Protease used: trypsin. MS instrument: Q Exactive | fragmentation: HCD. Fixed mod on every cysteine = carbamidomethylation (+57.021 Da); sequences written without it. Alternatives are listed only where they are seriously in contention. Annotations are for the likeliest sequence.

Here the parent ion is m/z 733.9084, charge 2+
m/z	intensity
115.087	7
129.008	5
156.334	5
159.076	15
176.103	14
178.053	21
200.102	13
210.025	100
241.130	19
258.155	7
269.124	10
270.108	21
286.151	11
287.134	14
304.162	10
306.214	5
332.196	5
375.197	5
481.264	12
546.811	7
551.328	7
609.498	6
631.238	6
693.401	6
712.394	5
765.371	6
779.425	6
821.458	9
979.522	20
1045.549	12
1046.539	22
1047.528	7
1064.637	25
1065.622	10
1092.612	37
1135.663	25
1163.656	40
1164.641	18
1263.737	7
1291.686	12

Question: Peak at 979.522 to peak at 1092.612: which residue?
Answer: The difference is 113.090, which corresponds to leucine or isoleucine (L/I), residue mass 113.084.

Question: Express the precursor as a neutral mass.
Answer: By the relation M = (m/z − 1.00728) × 2, M is 1465.802 Da.

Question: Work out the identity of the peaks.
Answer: 176.103 -> y1 +R(cit), 304.162 -> y2 +Q, 375.197 -> y3 +A, 258.155 -> b2 +TR, 551.328 -> b5 +PPV, 693.401 -> b7 +AA, 821.458 -> b9 +GA, 979.522 -> b11 +TG, 1092.612 -> b12 +L, 546.811 -> b12^2+, 1163.656 -> b13 +A, 159.076 -> y1-17, 286.151 -> y2-18, 287.134 -> y2-17, 241.130 -> b2-17, 481.264 -> b11-18^2+, 200.102 -> int(AAG)

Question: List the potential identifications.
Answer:
1. TRPPVAAGATGLAQR(cit) - 90%

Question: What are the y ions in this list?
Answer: y1, y2 and y3.

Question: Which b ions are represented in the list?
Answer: b2, b5, b7, b9, b11, b12 and b13.

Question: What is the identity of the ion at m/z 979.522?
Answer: m/z 979.522: b11, the first 11 residues (TRPPVAAGATG), charge 1+.

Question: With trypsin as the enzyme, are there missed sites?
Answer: No missed sites.